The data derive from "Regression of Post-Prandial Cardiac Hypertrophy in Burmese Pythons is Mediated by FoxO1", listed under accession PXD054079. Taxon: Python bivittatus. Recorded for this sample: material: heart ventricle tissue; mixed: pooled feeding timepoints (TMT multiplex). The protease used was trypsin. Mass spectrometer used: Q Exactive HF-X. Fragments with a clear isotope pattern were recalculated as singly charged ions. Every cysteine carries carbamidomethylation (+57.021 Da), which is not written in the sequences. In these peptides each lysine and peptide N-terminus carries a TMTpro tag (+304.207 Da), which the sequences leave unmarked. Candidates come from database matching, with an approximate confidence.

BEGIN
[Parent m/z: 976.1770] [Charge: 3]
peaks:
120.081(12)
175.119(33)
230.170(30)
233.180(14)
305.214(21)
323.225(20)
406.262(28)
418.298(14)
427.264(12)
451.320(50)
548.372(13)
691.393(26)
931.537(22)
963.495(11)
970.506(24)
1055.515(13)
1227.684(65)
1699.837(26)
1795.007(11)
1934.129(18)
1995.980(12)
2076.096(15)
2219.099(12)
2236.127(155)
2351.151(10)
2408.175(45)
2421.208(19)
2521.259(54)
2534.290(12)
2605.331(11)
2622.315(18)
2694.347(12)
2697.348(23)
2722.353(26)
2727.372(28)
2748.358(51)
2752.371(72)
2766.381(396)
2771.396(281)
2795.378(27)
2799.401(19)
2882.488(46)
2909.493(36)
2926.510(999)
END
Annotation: F immonium = 120.081 | y1 = 175.119 | cleaved tag = 305.214 | b1 = 406.262 | a3 = 548.372 | b4 = 691.393 | y9 = 931.537 | precursor-NH3 3+ = 970.506 | b7 = 1055.515 | y12 = 1227.684 | b13 = 1699.837 | b16 = 1995.980 | y20 = 2076.096 | y21-NH3 = 2219.099 | y21 = 2236.127 | y22 = 2351.151 | y23 = 2408.175 | b21 = 2421.208 | y24 = 2521.259 | b22 = 2534.290 | b23 = 2605.331 | precursor = 2926.510
What it could be: {"TLGDCGFTSQTARPQAPATVGLAFR": 0.99}
PTMs: only the fixed ones
Elemental formula: C121[13C]7H205N35[15N]2O39S
Precursor mass error: +0.0 ppm
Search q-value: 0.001
From protein: Elongin-B (ELOB, A0A9F2NHE2)
Protein positions: 56-80
Species: Python bivittatus
Observed mass: 2925.509 Da
Residues whose order the peaks leave open: G6-F7, T8-R13, P14-A16, P17-G21